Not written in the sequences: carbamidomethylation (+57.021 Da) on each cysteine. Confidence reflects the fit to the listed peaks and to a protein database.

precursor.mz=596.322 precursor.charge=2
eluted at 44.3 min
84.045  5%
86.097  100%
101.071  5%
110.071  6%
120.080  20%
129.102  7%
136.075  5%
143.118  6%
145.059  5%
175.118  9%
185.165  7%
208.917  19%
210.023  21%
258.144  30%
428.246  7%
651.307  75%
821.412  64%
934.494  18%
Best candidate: SGLLGLPYSER - confident
Mods: none; Calculated mass: 1190.6295 Da; Explained intensity: 78%; Backbone bonds with an ion: 6 of 10; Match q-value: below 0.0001; Taxon: Amycolatopsis mediterranei; Measured neutral mass: 1190.629 Da
Annotation: 86.097 imm L/I, 651.307 y5, 821.412 y7, 258.144 b3, 934.494 y8, 175.118 y1, 428.246 b5, 84.045 imm E-H2O, 136.075 imm Y, 145.059 b2

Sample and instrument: Species sampled: Amycolatopsis mediterranei S699. Sample conditions: material: cells. The enzyme used for digestion was trypsin. Run on Q Exactive.